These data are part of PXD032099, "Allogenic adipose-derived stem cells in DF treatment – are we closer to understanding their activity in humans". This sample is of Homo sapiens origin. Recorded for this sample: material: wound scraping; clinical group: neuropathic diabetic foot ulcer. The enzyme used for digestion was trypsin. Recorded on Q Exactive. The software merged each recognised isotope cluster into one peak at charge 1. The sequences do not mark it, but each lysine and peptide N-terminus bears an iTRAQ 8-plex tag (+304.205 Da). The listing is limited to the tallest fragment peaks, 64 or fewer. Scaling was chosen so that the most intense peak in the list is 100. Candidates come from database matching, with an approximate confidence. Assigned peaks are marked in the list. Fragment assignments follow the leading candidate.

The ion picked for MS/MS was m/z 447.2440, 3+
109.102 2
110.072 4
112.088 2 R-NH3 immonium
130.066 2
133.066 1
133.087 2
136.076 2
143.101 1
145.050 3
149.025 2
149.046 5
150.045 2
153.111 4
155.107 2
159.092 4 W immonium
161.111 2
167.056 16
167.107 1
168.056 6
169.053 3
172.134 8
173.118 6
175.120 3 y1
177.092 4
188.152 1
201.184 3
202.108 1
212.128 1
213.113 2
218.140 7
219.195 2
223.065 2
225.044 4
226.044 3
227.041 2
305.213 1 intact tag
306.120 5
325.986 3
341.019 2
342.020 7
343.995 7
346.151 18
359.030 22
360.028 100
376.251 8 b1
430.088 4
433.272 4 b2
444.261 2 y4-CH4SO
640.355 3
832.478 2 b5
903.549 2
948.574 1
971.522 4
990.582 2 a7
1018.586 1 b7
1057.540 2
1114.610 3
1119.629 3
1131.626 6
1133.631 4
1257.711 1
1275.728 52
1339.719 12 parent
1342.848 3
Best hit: AGWGRVSM(ox)R [toss-up, 50%]; alternatively something else [toss-up, 50%]
Neutral mass: 1338.710 Da